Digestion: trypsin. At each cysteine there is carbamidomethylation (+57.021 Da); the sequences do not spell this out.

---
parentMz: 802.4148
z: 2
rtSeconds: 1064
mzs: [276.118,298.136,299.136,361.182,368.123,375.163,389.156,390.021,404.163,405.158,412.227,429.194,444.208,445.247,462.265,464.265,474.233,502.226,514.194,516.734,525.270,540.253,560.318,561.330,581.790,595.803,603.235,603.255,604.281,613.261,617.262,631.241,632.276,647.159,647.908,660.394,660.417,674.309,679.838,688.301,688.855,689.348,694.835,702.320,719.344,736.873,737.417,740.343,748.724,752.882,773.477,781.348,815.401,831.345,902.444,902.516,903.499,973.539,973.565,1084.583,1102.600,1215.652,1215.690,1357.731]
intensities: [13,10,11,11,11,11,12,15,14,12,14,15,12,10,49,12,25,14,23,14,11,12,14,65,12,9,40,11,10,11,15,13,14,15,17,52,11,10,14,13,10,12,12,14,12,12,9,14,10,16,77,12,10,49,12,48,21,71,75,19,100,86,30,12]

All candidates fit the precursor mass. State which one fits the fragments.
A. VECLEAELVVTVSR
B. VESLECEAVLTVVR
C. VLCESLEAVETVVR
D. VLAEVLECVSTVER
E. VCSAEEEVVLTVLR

VECLEAELVVTVSR, listed as A. Count the b and y ions that match: 13 for A, 1 for B, 4 for C, 1 for D and 1 for E.

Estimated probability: 0.99
Matched peaks: y4 (462.265), y5 (561.330), y6 (660.394), y7 (773.477), y8 (902.516), y9 (973.565), y10 (1102.600), y11 (1215.690), y13²⁺ (752.882), b3 (389.156), b4 (502.226), b6 (702.320), b7 (831.345), y4-NH3 (445.247), y10-H2O (1084.583), y12-H2O (1357.731), y12-NH3²⁺ (679.838), b5-H2O (613.261), a4 (474.233), a6 (674.309)